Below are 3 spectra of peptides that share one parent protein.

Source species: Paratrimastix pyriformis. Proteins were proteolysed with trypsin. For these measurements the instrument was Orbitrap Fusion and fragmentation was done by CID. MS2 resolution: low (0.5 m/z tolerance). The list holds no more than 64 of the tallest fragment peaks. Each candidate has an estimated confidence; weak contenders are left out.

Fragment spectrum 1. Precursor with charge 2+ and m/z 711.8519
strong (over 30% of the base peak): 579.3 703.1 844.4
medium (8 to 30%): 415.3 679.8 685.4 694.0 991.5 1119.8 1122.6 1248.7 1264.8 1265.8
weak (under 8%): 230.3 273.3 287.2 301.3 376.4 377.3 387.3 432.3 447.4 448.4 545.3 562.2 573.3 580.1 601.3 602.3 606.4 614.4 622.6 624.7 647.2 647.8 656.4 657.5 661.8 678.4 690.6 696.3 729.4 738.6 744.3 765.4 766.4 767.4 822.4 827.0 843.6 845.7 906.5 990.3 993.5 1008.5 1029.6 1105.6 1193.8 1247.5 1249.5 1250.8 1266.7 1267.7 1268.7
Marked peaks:
432.3,y3
579.3,y4
822.4,y6
1008.5,y7
1122.6,y8
301.3,b1
415.3,b2
601.3,b3
729.4,b4
844.4,b5
991.5,b6
1119.8,b7
1248.7,b8
287.2,y2-NH3
273.3,a1
387.3,a2
573.3,a3
703.1,p-H2O²⁺
580.1,y4 iso1
602.3,b3 iso1
Possible sequences:
1. [+229.1629]-ANWQDFQER - 99%

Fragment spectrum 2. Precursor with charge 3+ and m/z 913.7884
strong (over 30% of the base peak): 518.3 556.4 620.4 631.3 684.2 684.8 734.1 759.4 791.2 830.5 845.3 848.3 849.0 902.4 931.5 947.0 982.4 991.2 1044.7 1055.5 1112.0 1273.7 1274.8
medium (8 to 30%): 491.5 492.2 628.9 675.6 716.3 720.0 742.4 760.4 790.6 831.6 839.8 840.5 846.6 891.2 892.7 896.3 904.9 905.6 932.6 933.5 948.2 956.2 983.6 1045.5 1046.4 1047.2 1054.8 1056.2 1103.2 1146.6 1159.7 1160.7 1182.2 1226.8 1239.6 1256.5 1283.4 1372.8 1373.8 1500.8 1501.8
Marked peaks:
518.3,y5
631.3,y6
759.4,y7
830.5,y8
931.5,y9
1044.7,y10
1159.7,y11
1273.7,y12
1372.8,y13
1500.8,y14
716.3,b5
845.3,b6
982.4,b7
556.4,b8²⁺
1239.6,b9
620.4,b9²⁺
734.1,b11²⁺
791.2,b12²⁺
848.3,b13²⁺
904.9,b14²⁺
991.2,b16²⁺
1055.5,b17²⁺
1283.4,b22²⁺
675.6,y18³⁺ or b10-H2O²⁺
1112.0,y20²⁺ or b18²⁺
760.4,y7 iso1
831.6,y8 iso1
932.6,y9 iso1
983.6,b7 iso1
1045.5,y10 iso1
1160.7,y11 iso1
1274.8,y12 iso1
1501.8,y14 iso1
Possible sequences:
1. [+229.1629]-DTAQAEHEQQVNDLTAQLSAANR - 99%

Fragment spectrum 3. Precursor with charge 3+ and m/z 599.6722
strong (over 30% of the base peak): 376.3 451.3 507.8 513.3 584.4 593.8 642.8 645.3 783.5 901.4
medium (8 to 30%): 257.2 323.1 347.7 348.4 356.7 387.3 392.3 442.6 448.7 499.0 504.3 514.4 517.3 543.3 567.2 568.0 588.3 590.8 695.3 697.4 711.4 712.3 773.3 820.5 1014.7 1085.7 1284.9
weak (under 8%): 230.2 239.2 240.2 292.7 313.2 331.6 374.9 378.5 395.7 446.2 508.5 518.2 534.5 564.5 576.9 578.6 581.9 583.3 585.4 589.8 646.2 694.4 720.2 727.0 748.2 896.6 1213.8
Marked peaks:
376.3,y1
513.3,y2
257.2,y2²⁺
584.4,y3
292.7,y3²⁺
712.3,y4
356.7,y4²⁺
783.5,y5
392.3,y5²⁺
896.6,y6
448.7,y6²⁺
576.9,y8²⁺
727.0,y11²⁺
446.2,b2
517.3,b3
645.3,b4
773.3,b5
387.3,b5²⁺
901.4,b6
451.3,b6²⁺
1014.7,b7
507.8,b7²⁺
1085.7,b8
543.3,b8²⁺
1213.8,b9
642.8,b10²⁺
711.4,b11²⁺
694.4,y4-H2O
695.3,y4-NH3
499.0,b7-H2O²⁺
593.8,p-H2O³⁺
514.4,y2 iso1
518.2,b3 iso1
585.4,y3 iso1
646.2,b4 iso1
Possible sequences:
1. [+229.1629]-DTAQQQLAQAHK[+229.1629] - 99%

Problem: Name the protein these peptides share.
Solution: Uncharacterized protein (PAPYR_11871, A0ABQ8U8E3).